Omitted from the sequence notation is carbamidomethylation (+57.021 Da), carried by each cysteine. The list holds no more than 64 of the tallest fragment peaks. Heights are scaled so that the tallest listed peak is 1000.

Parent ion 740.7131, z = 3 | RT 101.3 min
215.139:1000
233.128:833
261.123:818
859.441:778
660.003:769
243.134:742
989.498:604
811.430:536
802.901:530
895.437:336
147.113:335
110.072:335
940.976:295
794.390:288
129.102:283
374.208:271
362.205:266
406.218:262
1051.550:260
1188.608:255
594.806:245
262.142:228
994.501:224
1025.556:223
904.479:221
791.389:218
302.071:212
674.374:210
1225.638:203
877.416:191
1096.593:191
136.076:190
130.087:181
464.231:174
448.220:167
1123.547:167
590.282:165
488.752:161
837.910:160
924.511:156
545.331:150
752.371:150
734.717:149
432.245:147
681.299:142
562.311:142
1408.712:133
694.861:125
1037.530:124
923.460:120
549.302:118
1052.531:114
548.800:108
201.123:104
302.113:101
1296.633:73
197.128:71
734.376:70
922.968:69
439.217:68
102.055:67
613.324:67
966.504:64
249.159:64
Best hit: LEPYITDTVHFINDSISQK, firm, 99%
Molecular formula: C100H154N24O33 | Calculated mass: 2219.1110 Da | Precursor error: +2.9 ppm | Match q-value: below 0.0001 | Protein match: Adenylosuccinate synthetase, chloroplastic (PURA, Q96529) | Position in protein: 262-280 | Taxon: Arabidopsis thaliana
Marked peaks:
147.113,y1
362.205,y3
562.311,y5
791.389,y7
904.479,y8
1051.550,y9
1188.608,y10
594.806,y10++
694.861,y12++
752.371,y13++
802.901,y14++
859.441,y15++
940.976,y16++
989.498,y17++
660.003,y17+++
243.134,b2
1037.530,b18++
129.102,y1-H2O
130.087,y1-NH3
794.390,y14-NH3++
215.139,a2
734.717,precursor-H2O+++
201.123,int(TV)
233.128,int(PY-CO)
261.123,int(PY)
374.208,int(PYI)
590.282,int(PYITD)
102.055,immonium E
110.072,immonium H
136.076,immonium Y
Probably co-isolated: MRETYLTVEATIHELGLDK/3 at m/z 740.38, with y2 262.142, y4 432.245, y5 545.331, y6 674.374, b5 681.299, y7 811.430, b7 895.437, y8 924.511, b8 994.501, b9 1123.547, y11 1225.638, b12 1408.712

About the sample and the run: The biological material was derived from Arabidopsis thaliana. Recorded for this sample: strain: Columbia-0; genotype: wild type. Digestion enzyme: trypsin. Acquisition: HCD on Q Exactive HF.